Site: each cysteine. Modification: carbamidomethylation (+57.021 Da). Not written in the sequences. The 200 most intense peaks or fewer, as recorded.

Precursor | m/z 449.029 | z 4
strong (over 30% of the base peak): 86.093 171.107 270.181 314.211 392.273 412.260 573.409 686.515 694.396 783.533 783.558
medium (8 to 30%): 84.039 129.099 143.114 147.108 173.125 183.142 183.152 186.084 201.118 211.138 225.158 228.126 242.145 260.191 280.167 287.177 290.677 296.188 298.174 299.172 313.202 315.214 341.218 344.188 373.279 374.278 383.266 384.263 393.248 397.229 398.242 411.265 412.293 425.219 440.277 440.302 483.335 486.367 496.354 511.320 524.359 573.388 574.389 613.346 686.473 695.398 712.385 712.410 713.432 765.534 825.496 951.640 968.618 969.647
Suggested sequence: VAVLGASGGIGQPLSLLLK
Match confidence: secure, 99%
Calculated mass: 1792.0822 Da; Cleavages seen: 10 of 18; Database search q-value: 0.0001; Measured neutral mass: 1792.087 Da; Order taken from the database: V1-V3, G5-A6, S7-G9, G11-Q12, L17-K19
Ions assigned: 270.181 -> b3, 280.167 -> internal PLS-H2O, 298.174 -> internal PLS, 299.172 -> internal IGQ, 341.218 -> internal AVLG, 373.279 -> y3, 383.266 -> b4, 392.273 -> y7++, 486.367 -> y4, 511.320 -> b6, 573.388 -> y5, 686.473 -> y6, 694.396 -> b9-H2O, 695.398 -> b9-H2O 13C, 712.410 -> b9, 765.534 -> y7-H2O, 783.533 -> y7, 825.496 -> b10, 968.618 -> y9

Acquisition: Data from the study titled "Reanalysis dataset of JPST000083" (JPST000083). The biological material was derived from Homo sapiens. Sample conditions: strain: 414C2 induced pluripotent stem cell line; material: cells. Digestion was done with trypsin. The mass spectrometer was TripleTOF 5600.